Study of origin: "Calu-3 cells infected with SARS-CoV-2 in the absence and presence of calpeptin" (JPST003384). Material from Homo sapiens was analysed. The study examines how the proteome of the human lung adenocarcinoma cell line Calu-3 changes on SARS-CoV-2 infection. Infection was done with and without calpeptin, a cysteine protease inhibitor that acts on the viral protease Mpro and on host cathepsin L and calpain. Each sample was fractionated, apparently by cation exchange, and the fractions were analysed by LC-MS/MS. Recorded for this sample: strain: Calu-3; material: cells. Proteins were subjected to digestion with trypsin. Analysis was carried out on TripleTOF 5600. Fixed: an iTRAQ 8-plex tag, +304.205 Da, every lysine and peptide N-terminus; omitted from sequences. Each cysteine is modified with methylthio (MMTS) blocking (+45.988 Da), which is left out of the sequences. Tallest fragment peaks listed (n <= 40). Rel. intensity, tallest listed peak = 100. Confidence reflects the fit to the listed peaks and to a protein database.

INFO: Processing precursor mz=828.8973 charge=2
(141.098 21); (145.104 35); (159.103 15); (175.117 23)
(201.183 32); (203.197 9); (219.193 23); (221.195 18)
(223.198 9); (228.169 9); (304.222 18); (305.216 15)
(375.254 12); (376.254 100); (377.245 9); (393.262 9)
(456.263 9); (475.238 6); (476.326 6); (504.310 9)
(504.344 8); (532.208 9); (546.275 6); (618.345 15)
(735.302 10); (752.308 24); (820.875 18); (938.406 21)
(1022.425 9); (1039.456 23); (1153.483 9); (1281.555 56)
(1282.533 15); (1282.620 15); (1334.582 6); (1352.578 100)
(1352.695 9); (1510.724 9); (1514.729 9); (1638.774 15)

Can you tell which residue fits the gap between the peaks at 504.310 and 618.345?
The residue mass of asparagine (N) is 114.043, which matches the gap of 114.035.

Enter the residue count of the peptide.
12 residues.

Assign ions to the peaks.
y1 = 175.117; whole tag = 305.216; b1 = 376.254; b2 = 504.310; b3 = 618.345; y7-NH3 = 735.302; y7 = 752.308; y8 = 938.406; y9-NH3 = 1022.425; y9 = 1039.456; y10 = 1153.483; y11 = 1281.555; b10-NH3 = 1352.578

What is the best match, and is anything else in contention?
AQNTWGCGNSLR, confident